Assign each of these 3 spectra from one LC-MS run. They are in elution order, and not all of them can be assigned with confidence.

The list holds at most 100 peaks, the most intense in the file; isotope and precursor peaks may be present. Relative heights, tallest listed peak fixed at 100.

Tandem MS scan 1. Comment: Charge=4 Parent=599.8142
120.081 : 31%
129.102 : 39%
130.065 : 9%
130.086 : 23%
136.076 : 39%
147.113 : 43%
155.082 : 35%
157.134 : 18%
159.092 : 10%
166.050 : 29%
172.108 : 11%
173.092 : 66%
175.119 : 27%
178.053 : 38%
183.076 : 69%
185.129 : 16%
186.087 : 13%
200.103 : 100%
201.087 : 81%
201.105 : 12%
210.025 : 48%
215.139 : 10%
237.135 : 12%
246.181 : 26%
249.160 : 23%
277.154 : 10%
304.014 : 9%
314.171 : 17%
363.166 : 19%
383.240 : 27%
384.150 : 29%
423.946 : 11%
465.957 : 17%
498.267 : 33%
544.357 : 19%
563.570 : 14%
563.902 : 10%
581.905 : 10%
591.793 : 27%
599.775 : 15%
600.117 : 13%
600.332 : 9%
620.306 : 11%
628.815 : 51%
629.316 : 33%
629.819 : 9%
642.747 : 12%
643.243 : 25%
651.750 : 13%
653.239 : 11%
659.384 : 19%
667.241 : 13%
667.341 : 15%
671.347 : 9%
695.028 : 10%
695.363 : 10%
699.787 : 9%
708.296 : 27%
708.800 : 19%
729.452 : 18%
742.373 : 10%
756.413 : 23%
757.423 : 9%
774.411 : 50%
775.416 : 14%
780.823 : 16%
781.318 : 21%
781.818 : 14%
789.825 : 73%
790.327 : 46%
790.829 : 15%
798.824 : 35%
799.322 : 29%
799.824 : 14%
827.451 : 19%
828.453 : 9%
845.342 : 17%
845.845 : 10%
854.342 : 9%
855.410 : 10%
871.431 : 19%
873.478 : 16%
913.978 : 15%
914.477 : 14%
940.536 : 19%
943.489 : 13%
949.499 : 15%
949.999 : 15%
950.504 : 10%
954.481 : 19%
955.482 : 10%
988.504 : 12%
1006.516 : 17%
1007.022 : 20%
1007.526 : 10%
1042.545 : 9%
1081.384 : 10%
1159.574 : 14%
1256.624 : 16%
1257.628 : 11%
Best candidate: AELANAGRPLFPGNDVDDQLKR, probability 0.99
PTMs: none
Formula: C103H166N32O34
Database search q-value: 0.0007
Organism: Homo sapiens
Neutral mass: 2395.228 Da
Peptide ends: one end was not made by the enzyme
Annotation: y1 (175.119); y4 (544.357); y5 (659.384); y6 (774.411); y7 (873.478); y8 (988.504); y10 (1159.574); y11 (1256.624); y11++ (628.815); y16++ (913.978); y17++ (949.499); y18++ (1006.516); y18+++ (671.347); y19+++ (695.028); b2 (201.087); b3 (314.171); y11-NH3++ (620.306); b2-H2O (183.076); a2 (173.092); internal PGND (384.150); imm(F) (120.081); y11++ isotope (629.316); y11++ 2nd isotope (629.819); y19+++ isotope (695.363); y6 isotope (775.416); y16++ isotope (914.477); y17++ isotope (949.999); y17++ 2nd isotope (950.504); y18++ isotope (1007.022); y18++ 2nd isotope (1007.526); y11 isotope (1257.628)

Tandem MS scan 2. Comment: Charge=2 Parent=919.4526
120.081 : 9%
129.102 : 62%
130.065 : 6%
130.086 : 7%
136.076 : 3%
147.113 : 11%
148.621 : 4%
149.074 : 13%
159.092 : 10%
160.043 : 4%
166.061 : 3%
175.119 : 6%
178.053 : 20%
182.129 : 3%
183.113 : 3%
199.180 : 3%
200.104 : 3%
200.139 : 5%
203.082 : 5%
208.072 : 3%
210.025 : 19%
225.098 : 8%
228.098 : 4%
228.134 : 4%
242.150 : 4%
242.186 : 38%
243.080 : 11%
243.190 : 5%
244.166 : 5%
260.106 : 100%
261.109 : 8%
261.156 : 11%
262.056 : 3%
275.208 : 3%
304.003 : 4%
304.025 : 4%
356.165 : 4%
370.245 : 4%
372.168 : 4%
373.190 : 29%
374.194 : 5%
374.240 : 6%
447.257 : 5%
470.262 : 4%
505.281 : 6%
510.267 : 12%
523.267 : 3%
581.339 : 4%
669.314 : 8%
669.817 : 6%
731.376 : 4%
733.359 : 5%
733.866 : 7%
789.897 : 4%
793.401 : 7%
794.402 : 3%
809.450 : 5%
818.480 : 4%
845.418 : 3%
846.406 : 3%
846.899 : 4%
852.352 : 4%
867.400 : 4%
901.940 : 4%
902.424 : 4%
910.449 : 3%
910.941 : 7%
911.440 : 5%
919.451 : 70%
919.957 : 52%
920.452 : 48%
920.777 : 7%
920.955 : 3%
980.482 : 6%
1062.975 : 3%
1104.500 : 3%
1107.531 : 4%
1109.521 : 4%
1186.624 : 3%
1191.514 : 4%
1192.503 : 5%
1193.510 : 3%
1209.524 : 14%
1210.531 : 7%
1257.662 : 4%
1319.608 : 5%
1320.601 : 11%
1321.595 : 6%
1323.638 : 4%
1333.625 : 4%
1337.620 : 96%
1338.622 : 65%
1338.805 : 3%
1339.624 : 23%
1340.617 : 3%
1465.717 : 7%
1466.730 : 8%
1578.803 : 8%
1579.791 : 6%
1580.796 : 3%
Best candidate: not identified
Neutral mass: 1836.891 Da

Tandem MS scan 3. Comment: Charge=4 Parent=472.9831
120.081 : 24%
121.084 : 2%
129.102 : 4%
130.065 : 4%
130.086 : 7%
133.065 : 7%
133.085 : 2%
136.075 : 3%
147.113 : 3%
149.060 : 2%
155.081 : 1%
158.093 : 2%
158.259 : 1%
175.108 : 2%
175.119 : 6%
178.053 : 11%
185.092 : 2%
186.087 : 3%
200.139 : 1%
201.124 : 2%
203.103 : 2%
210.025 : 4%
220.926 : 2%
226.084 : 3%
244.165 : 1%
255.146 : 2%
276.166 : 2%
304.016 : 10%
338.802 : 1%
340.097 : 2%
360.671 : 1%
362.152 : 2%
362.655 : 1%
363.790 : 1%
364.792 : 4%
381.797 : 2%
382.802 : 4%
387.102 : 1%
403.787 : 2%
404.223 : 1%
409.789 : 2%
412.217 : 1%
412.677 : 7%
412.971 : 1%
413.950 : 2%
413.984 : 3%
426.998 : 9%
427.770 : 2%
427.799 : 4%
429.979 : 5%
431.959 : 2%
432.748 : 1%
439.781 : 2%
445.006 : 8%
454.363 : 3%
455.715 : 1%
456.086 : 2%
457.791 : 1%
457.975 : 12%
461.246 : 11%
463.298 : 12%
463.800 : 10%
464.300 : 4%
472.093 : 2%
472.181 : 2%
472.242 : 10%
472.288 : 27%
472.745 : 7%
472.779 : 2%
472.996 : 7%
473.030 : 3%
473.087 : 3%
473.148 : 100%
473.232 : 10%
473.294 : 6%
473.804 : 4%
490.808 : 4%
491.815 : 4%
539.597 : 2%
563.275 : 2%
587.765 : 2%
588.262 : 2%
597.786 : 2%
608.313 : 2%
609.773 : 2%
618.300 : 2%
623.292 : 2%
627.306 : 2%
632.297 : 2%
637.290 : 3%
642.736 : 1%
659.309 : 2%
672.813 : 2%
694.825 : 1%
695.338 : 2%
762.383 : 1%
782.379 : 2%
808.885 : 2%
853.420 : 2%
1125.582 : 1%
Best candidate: TTANLAVDVIASSFGQTR + a calcium ion in place of two protons (+37.947 Da) (site open), probability 0.90
Organism: Homo sapiens
Neutral mass: 1887.903 Da
Annotation: y1 (175.119); y2 (276.166); y3 (404.223); y4 (461.246); y5 (608.313); y7 (782.379); y8 (853.420); y11++ (609.773); y12++ (659.309); y13++ (694.825); b2 (203.103); y1-NH3 (158.093); b2-H2O (185.092); a2 (175.108); imm(F) (120.081); imm(F) isotope (121.084)

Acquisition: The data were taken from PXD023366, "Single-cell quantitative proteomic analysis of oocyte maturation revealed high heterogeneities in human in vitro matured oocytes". Taxonomy: Homo sapiens. Single-cell label-free proteomics compared human oocytes at the germinal vesicle (immature) stage with metaphase II oocytes matured in vitro or in vivo, to describe protein changes during maturation and heterogeneity of in vitro matured oocytes. Several oocytes were often taken from the same donor. Recorded for this sample: material: oocyte (single cell); time: metaphase II; treatment: in vivo maturation. The proteins underwent trypsin digestion. Mass spectrometer Q Exactive HF, fragmentation HCD.